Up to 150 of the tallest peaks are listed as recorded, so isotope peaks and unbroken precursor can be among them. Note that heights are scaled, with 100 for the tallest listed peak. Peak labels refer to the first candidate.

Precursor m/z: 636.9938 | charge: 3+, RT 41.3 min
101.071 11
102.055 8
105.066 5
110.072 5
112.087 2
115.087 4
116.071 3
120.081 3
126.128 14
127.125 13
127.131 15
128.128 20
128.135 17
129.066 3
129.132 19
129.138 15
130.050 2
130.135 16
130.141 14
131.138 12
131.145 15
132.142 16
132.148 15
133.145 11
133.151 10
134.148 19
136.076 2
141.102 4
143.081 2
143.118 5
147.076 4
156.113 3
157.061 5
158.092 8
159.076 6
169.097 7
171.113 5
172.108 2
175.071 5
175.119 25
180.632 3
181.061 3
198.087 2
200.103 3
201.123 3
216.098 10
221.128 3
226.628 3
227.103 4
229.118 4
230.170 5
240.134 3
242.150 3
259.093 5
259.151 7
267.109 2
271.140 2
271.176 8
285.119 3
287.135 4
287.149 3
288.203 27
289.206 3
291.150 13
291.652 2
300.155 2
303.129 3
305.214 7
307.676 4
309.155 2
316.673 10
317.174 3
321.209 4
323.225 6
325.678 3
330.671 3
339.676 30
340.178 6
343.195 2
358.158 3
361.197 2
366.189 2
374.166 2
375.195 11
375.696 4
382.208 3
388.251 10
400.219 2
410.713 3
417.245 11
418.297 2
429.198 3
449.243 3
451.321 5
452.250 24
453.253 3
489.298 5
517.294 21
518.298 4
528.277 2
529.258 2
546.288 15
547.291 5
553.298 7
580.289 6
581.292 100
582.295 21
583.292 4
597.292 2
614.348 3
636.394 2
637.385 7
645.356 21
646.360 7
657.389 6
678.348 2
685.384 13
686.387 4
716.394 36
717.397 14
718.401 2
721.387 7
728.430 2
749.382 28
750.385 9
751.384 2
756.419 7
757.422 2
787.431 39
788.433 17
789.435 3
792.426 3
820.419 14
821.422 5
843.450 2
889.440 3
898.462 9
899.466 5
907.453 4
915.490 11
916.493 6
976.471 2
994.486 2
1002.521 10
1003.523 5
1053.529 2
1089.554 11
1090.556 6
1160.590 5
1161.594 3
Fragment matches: {"175.119": "y1 +R", "288.203": "y2 +L", "417.245": "y3 +E", "546.288": "y4 +E", "645.356": "y5 +V", "716.394": "y6 +A", "787.431": "y7 +A", "915.490": "y8 +Q", "1002.521": "y9 +S", "1089.554": "y10 +S", "1160.590": "y11 +A", "452.250": "b1 +[+304.2071]-M[+15.9949]", "581.292": "b2 +E", "678.348": "b3 +P", "749.382": "b4 +A", "820.419": "b5 +A", "907.453": "b6 +S", "994.486": "b7 +S", "158.092": "y1-NH3", "271.176": "y2-NH3", "400.219": "y3-NH3", "528.277": "y4-H2O", "529.258": "y4-NH3", "898.462": "y8-NH3", "449.243": "y8-H2O^2", "517.294": "b2-CH4SO", "614.348": "b3-CH4SO", "685.384": "b4-CH4SO", "756.419": "b5-CH4SO", "843.450": "b6-CH4SO", "889.440": "b6-H2O", "976.471": "b7-H2O", "553.298": "a2", "721.387": "a4", "792.426": "a5", "115.087": "int AA-CO", "141.102": "int PA-CO", "143.081": "int AA", "143.118": "int AV-CO", "147.076": "int SS-CO", "157.061": "int SS-H2O", "159.076": "int AS", "169.097": "int PA", "171.113": "int AV", "172.108": "int QA-CO", "175.071": "int SS", "198.087": "int SQ-H2O", "200.103": "int QA", "201.123": "int VE-CO", "216.098": "int SQ", "227.103": "int EP", "229.118": "int VE", "240.134": "int PAA", "242.150": "int AAV", "259.093": "int EE", "271.140": "int QAA", "285.119": "int SSQ-H2O", "287.135": "int SQA", "300.155": "int AVE", "303.129": "int SSQ", "358.158": "int VEE", "374.166": "int ASSQ", "429.198": "int AVEE", "101.071": "imm. Q", "102.055": "imm. E", "112.087": "imm. R-NH3", "305.214": "cleaved tag", "126.128": "tag reporter", "127.125": "tag reporter", "127.131": "tag reporter", "128.128": "tag reporter", "128.135": "tag reporter", "129.132": "tag reporter", "129.138": "tag reporter", "130.135": "tag reporter", "130.141": "tag reporter", "131.138": "tag reporter", "131.145": "tag reporter", "132.142": "tag reporter", "132.148": "tag reporter", "133.145": "tag reporter", "133.151": "tag reporter", "134.148": "tag reporter", "289.206": "y2 iso1", "453.253": "b1 iso1", "518.298": "b2-CH4SO iso1", "547.291": "y4 iso1", "582.295": "b2 iso1", "646.360": "y5 iso1", "686.387": "b4-CH4SO iso1", "717.397": "y6 iso1", "718.401": "y6 iso2", "750.385": "b4 iso1", "751.384": "b4 iso2", "757.422": "b5-CH4SO iso1", "788.433": "y7 iso1", "789.435": "y7 iso2", "821.422": "b5 iso1", "899.466": "y8-NH3 iso1", "916.493": "y8 iso1", "1003.523": "y9 iso1", "1090.556": "y10 iso1", "1161.594": "y11 iso1"}
Sequence: [+304.2071]-M[+15.9949]EPAASSQAAVEELR
Confidence: confident, 99%
Could also be: n/a
Formula: C73[13C]7H134N20[15N]2O29S
Theoretical neutral mass: 1907.9583 Da
Bonds covered: 14 of 14
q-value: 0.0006
From protein: SH3 domain-containing kinase-binding protein 1 (SH3KBP1, Q96B97)
Residues: 599-613
Organism: Homo sapiens
Precursor neutral mass: 1907.960 Da
Order not fixed by the main ion series: none

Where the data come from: The sample is from Homo sapiens. Sample details: strain: PC3; fraction: 18. For digestion, trypsin was used. Fragmentation by HCD; spectra measured on Q Exactive.